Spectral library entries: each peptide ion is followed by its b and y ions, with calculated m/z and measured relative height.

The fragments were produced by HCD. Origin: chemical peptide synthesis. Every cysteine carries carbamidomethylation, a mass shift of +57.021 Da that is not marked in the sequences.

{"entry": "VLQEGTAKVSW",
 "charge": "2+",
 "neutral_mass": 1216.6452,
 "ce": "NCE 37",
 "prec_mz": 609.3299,
 "peaks": [[205.097, 99, "y1"], [213.160, 65, "b2"], [292.129, 100, "y2"], [341.218, 29, "b3"], [391.198, 6, "y3"], [470.261, 7, "b4"], [519.293, 55, "y4"], [590.330, 38, "y5"], [691.377, 10, "y6"], [748.399, 46, "y7"], [827.462, 13, "b8"], [877.441, 36, "y8"], [926.531, 8, "b9"], [1005.500, 9, "y9"], [1013.563, 6, "b10"], [1118.584, 5, "y10"]]}

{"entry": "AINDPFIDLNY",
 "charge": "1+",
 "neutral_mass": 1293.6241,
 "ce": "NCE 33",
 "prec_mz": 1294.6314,
 "peaks": [[185.128, 50, "b2"], [296.124, 13, "y2"], [299.171, 23, "b3"], [409.208, 3, "y3"], [414.198, 93, "b4"], [511.251, 21, "b5"], [524.235, 3, "y4"], [637.319, 5, "y5"], [658.320, 100, "b6"], [771.404, 47, "b7"], [881.440, 19, "y7"], [886.430, 32, "b8"], [999.515, 9, "b9"]]}

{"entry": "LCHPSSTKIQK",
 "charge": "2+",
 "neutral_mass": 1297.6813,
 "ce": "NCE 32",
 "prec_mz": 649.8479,
 "peaks": [[147.113, 4, "y1"], [274.122, 10, "b2"], [275.171, 9, "y2"], [388.255, 5, "y3"], [411.181, 52, "b3"], [444.761, 11, "y8++"], [513.291, 49, "y9++"], [576.795, 3, "b10++"], [593.306, 15, "y10++"], [704.430, 4, "y6"], [783.345, 2, "b7"], [791.462, 10, "y7"], [888.515, 100, "y8"], [911.440, 7, "b8"], [1024.524, 4, "b9"], [1025.574, 16, "y9"], [1152.583, 3, "b10"]]}

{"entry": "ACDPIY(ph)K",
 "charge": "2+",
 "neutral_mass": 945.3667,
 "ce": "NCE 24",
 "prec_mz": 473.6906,
 "peaks": [[147.113, 7, "y1"], [232.075, 41, "b2"], [300.643, 2, "y4++"], [347.102, 26, "b3"], [358.157, 2, "y5++"], [390.142, 12, "y2"], [438.172, 29, "y6++"], [503.227, 4, "y3"], [600.279, 100, "y4"], [715.306, 92, "y5"], [875.337, 4, "y6"]]}

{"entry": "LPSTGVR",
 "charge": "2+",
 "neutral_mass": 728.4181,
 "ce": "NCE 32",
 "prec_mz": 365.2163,
 "peaks": [[175.119, 15, "y1"], [211.144, 7, "b2"], [308.674, 68, "y6++"], [331.209, 9, "y3"], [432.257, 29, "y4"], [519.289, 100, "y5"], [616.341, 49, "y6"]]}